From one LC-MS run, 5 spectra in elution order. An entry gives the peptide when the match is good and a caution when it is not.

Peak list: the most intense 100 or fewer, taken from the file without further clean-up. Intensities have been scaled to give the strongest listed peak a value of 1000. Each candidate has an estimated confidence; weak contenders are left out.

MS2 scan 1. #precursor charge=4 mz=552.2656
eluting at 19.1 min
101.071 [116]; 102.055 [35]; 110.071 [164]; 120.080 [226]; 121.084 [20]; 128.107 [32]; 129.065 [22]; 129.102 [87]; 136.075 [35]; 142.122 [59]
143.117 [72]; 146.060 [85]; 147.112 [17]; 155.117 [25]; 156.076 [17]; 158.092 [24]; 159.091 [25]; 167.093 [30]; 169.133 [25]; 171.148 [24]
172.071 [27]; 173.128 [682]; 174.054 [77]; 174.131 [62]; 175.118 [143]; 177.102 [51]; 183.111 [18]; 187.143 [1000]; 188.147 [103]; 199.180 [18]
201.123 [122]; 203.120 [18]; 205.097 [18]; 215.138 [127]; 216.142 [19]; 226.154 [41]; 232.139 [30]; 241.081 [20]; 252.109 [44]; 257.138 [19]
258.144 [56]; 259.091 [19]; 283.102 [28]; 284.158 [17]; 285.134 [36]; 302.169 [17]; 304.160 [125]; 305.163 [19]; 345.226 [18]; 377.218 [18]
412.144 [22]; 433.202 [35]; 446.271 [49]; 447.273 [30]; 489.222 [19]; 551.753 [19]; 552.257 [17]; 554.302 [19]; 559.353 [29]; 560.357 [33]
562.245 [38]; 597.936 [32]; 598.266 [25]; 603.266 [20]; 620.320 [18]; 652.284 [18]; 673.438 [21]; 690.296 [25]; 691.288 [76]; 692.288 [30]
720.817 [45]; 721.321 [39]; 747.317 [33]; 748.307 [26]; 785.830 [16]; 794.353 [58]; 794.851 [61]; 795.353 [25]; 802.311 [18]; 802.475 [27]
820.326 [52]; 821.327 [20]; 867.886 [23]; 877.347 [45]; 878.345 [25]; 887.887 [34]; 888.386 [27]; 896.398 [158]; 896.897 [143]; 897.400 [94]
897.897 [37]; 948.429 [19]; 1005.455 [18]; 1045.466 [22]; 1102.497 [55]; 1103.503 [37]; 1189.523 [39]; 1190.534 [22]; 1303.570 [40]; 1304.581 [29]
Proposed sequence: TLSLGFFHNSPK[+57.0215]EEEEER [favoured] / TLSLGFFHNSPKE[+57.0215]EEEER [outside chance]
Assigned peaks for the leading candidate:
y1: 175.118
y2: 304.160
y3: 433.202
y4: 562.245
y5: 691.288
y6: 820.326
y8: 1102.497
y9: 1189.523
y10: 1303.570
y10++: 652.284
y11++: 720.817
y12++: 794.353
y13++: 867.886
y14++: 896.398
y14+++: 597.936
b2: 215.138
b3: 302.169
y1-NH3: 158.092
y6-H2O: 802.311
y14-NH3++: 887.887
b3-H2O: 284.158
a2: 187.143
int. LS-CO: 173.128
int. GF-CO: 177.102
int. LS-H2O: 183.111
int. LS: 201.123
int. GF: 205.097
int. EE-H2O: 241.081
int. HN: 252.109
int. FH-CO: 257.138
int. SLG: 258.144
int. EE: 259.091
int. FH: 285.134
int. GFFH: 489.222
imm(E): 102.055
imm(H): 110.071
imm(F): 120.080
imm(F) iso1: 121.084
int. LS-CO iso1: 174.131
a2 iso1: 188.147
b2 iso1: 216.142
y2 iso1: 305.163
y14+++ iso1: 598.266
y5 iso1: 692.288
y11++ iso1: 721.321
y12++ iso1: 794.851
y12++ iso2: 795.353
y6 iso1: 821.327
y14-NH3++ iso1: 888.386
y14++ iso1: 896.897
y14++ iso2: 897.400
y14++ iso3: 897.897
y8 iso1: 1103.503
y9 iso1: 1190.534
y10 iso1: 1304.581

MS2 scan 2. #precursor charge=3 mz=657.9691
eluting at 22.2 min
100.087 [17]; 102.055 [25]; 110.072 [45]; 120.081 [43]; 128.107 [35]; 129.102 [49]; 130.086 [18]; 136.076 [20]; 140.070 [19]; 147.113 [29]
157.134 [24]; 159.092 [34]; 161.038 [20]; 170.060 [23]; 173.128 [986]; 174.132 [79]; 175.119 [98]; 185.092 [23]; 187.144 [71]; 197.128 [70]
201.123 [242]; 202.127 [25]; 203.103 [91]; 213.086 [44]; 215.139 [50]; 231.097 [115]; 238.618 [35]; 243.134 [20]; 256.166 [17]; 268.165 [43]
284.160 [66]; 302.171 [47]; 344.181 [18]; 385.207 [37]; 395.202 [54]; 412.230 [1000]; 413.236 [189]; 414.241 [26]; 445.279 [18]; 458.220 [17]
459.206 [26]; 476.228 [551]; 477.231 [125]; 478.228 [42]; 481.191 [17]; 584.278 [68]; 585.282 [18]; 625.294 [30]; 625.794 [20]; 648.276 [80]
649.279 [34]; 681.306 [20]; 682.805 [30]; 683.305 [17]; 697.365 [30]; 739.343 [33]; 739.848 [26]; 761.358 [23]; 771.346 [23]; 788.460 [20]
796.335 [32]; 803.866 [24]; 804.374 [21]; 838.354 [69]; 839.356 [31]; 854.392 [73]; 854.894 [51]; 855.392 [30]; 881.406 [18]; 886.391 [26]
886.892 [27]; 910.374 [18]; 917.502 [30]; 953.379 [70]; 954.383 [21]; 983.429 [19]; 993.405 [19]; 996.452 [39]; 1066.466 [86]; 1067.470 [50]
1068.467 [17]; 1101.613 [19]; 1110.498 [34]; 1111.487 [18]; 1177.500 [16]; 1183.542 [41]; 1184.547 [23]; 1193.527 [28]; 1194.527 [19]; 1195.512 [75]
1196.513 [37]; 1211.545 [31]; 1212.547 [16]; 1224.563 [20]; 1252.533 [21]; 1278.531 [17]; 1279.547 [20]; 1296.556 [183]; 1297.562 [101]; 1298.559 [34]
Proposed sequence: SLTELDLSDNTLGDPGM[+15.9949]R with a sodium ion in place of a proton (+21.982 Da); the site is not settled [favoured] / SLTELDLSDNTLGDP[+15.9949]GMR and a sodium ion in place of a proton (+21.982 Da), position not fixed by the fragments [outside chance]
Protein: NACHT, LRR and PYD domains-containing protein 3 (Nlrp3, Q8R4B8)
Assigned peaks for the leading candidate:
y1: 175.119
y4: 476.228
y4++: 238.618
y6: 648.276
y7: 761.358
y14++: 771.346
y16++: 886.391
b2: 201.123
b3: 302.171
b6: 681.306
b9: 996.452
b10: 1110.498
b11: 1211.545
y4-CH4SO: 412.230
y4-H2O: 458.220
y4-NH3: 459.206
y6-CH4SO: 584.278
y7-CH4SO: 697.365
y14-CH4SO++: 739.343
y16-CH4SO++: 854.392
b3-H2O: 284.160
b11-H2O: 1193.527
a2: 173.128
a11: 1183.542
int. DP-CO: 185.092
int. LT-CO: 187.144
int. LT-H2O: 197.128
int. TE-CO: 203.103
int. DP: 213.086
int. LT: 215.139
int. TE: 231.097
int. EL: 243.134
int. LTE: 344.181
int. TELD[+21.9819]: 481.191
imm(E): 102.055
a2 iso1: 174.132
b2 iso1: 202.127
y4-CH4SO iso1: 413.236
y4-CH4SO iso2: 414.241
y4 iso1: 477.231
y6-CH4SO iso1: 585.282
y6 iso1: 649.279
y14-CH4SO++ iso1: 739.848
y16-CH4SO++ iso1: 854.894
y16-CH4SO++ iso2: 855.392
y16++ iso1: 886.892
a11 iso1: 1184.547
b11-H2O iso1: 1194.527
b11 iso1: 1212.547

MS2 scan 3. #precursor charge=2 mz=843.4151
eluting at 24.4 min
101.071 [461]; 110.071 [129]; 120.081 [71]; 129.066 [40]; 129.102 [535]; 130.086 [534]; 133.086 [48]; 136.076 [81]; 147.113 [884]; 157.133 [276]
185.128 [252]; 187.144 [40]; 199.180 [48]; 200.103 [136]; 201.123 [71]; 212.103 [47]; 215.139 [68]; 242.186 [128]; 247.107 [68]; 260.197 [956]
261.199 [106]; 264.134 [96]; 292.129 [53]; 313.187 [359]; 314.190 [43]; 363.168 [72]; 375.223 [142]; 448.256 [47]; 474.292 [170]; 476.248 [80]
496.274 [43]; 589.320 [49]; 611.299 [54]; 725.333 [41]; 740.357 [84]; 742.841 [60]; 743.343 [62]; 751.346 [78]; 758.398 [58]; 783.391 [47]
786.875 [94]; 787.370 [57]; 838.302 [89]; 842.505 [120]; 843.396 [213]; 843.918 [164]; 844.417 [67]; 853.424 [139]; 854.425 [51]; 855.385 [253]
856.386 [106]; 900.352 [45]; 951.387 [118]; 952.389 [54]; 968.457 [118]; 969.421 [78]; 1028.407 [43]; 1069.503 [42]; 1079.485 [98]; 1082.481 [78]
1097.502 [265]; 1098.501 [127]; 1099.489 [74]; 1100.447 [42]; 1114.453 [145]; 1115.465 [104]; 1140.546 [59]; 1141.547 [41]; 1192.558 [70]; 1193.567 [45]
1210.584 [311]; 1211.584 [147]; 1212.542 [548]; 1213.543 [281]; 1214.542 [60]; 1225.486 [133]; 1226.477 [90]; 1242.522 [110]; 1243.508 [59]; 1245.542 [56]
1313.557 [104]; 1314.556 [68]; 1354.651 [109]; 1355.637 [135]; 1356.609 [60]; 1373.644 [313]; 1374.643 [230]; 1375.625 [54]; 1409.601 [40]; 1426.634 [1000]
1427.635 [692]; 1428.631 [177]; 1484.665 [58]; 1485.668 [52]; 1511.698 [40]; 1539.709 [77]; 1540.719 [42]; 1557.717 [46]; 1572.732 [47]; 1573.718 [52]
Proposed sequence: LAQYLEDLEDVDLK, carrying a sodium ion in place of a proton (+21.982 Da) at an undetermined site [probable]
Protein: NACHT, LRR and PYD domains-containing protein 3 (Nlrp3, Q8R4B8)
Assigned peaks:
y1: 147.113
y2: 260.197
y3: 375.223
y4: 474.292
y5: 589.320
y10: 1210.584
y11: 1373.644
y12++: 751.346
y13: 1572.732
y13++: 786.875
b2: 185.128
b3: 313.187
b4: 476.248
b7: 855.385
b8: 968.457
b9: 1097.502
b10: 1212.542
b12: 1426.634
b13: 1539.709
y1-H2O: 129.102
y1-NH3: 130.086
y2-H2O: 242.186
y10-H2O: 1192.558
y11-H2O: 1355.637
y11-NH3: 1356.609
y12-NH3: 1484.665
y12-NH3++: 742.841
b9-H2O: 1079.485
b12-NH3: 1409.601
a2: 157.133
a4: 448.256
int. AQ: 200.103
int. QY-CO: 264.134
int. QY: 292.129
int. AQY: 363.168
imm(Q): 101.071
imm(Y): 136.076
y2 iso1: 261.199
b3 iso1: 314.190
y12-NH3++ iso1: 743.343
y13++ iso1: 787.370
b7 iso1: 856.386
b9 iso1: 1098.501
y10-H2O iso1: 1193.567
y10 iso1: 1211.584
b10 iso1: 1213.543
b10 iso2: 1214.542
y11 iso1: 1374.643
b12 iso1: 1427.635
b12 iso2: 1428.631
y12-NH3 iso1: 1485.668
b13 iso1: 1540.719

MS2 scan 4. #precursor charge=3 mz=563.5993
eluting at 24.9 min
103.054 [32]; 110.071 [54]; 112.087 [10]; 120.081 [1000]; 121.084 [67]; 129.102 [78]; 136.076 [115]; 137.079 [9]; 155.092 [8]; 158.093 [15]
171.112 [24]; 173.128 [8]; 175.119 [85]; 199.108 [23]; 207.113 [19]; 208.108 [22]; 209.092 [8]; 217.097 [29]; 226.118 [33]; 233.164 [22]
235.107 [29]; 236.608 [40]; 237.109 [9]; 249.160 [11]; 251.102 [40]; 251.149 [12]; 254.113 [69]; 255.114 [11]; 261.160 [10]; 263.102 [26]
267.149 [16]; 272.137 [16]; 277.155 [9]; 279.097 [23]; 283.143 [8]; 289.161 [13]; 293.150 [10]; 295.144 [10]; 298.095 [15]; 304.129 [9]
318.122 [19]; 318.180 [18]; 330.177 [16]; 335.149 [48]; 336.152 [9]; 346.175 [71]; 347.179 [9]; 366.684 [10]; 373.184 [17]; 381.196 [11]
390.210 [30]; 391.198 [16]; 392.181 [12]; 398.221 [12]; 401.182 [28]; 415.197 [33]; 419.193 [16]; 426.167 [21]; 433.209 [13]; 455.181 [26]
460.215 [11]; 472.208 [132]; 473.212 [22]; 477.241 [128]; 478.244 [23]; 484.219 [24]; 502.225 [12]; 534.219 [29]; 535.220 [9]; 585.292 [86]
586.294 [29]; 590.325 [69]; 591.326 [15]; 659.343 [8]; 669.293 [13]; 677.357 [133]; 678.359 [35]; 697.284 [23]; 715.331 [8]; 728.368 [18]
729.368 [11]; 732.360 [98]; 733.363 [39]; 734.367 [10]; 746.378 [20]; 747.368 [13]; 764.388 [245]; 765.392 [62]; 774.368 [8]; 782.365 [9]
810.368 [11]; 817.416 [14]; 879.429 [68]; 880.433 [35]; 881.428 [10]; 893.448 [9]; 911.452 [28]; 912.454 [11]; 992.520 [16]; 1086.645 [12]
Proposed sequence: [+27.9949]-DKFDYLFFIHC[+57.0215]R [favoured]
Assigned peaks:
y1: 175.119
y2: 335.149
y3: 472.208
y3++: 236.608
y4: 585.292
y4++: 293.150
y5: 732.360
y5++: 366.684
y6: 879.429
y7: 992.520
b3: 419.193
b4: 534.219
b5: 697.284
b6: 810.368
y1-NH3: 158.093
y2-NH3: 318.122
y3-NH3: 455.181
y5-NH3: 715.331
y11-H2O++: 764.388
b2-H2O: 254.113
b3-H2O: 401.182
a3: 391.198
int. LF-CO: 233.164
int. FD-CO: 235.107
int. YL-CO: 249.160
int. DY-CO: 251.102
int. IH: 251.149
int. LF: 261.160
int. FD: 263.102
int. FF-CO: 267.149
int. YL: 277.155
int. DY: 279.097
int. FF: 295.144
int. HC[+57.0215]: 298.095
int. DYL: 392.181
int. FIH: 398.221
int. FDY: 426.167
imm(H): 110.071
imm(R-NH3): 112.087
imm(F): 120.081
imm(Y): 136.076
imm(F) iso1: 121.084
imm(Y) iso1: 137.079
y3++ iso1: 237.109
b2-H2O iso1: 255.114
y2 iso1: 336.152
y3 iso1: 473.212
b4 iso1: 535.220
y4 iso1: 586.294
y5 iso1: 733.363
y5 iso2: 734.367
y6 iso1: 880.433

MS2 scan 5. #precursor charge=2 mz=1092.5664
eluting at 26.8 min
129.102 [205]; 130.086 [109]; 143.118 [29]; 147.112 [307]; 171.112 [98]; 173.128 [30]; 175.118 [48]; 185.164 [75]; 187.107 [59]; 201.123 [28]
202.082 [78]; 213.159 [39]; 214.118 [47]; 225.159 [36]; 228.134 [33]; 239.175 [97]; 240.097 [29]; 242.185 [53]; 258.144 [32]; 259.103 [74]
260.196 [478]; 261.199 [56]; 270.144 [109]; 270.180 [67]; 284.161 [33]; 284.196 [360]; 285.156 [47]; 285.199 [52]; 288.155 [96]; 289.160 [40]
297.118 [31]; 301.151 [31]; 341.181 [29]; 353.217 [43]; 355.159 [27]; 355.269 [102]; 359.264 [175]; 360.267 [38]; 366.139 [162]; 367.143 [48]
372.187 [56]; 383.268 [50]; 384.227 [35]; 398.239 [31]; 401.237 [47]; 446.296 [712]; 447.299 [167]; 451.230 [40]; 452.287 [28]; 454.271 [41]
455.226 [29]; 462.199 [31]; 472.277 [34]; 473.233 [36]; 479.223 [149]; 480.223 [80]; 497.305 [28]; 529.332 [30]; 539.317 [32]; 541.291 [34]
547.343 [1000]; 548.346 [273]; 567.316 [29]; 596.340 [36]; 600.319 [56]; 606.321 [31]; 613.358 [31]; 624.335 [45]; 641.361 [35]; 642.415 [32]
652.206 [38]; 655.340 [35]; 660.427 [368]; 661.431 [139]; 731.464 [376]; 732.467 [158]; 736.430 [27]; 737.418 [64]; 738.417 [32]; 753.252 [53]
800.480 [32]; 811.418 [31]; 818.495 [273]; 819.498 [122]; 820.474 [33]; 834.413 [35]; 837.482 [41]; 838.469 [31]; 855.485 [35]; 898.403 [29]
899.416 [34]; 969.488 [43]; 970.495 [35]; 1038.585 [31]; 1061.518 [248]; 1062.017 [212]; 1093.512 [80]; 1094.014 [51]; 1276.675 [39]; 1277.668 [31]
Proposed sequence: LGLVNSGLTSIC[+57.0215]C[+47.9847]SALTSVLK [probable]
Chemical formula: C91H162N24O33S2 | Protein: NACHT, LRR and PYD domains-containing protein 3 (Nlrp3, Q8R4B8)
Assigned peaks:
y1: 147.112
y2: 260.196
y3: 359.264
y4: 446.296
y5: 547.343
y6: 660.427
y7: 731.464
y8: 818.495
y9: 969.488
b2: 171.112
b3: 284.196
b4: 383.268
b5: 497.305
b7: 641.361
b9: 855.485
y1-H2O: 129.102
y1-NH3: 130.086
y2-H2O: 242.185
y5-H2O: 529.332
y6-H2O: 642.415
y8-H2O: 800.480
b6-NH3: 567.316
b7-NH3: 624.335
b8-H2O: 736.430
b8-NH3: 737.418
b9-H2O: 837.482
b9-NH3: 838.469
b11-NH3: 1038.585
a2: 143.118
a4: 355.269
int. SI-CO: 173.128
int. LV-CO: 185.164
int. SV: 187.107
int. SI: 201.123
int. NS: 202.082
int. LV: 213.159
int. VN: 214.118
int. SGL: 258.144
int. NSG: 259.103
int. TSV-H2O: 270.144
int. GLV: 270.180
int. TSV: 288.155
int. VNS: 301.151
int. NSGL: 372.187
int. LTSV: 401.237
int. TSIC[+57.0215]: 462.199
y2 iso1: 261.199
b3 iso1: 285.199
int. TSV iso1: 289.160
y3 iso1: 360.267
y4 iso1: 447.299
y5 iso1: 548.346
y6 iso1: 661.431
y7 iso1: 732.467
b8-NH3 iso1: 738.417
y8 iso1: 819.498
y9 iso1: 970.495

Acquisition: Organism of origin: Mus musculus. Enzyme used for proteolysis: trypsin. Data were collected with HCD fragmentation on Q Exactive HF.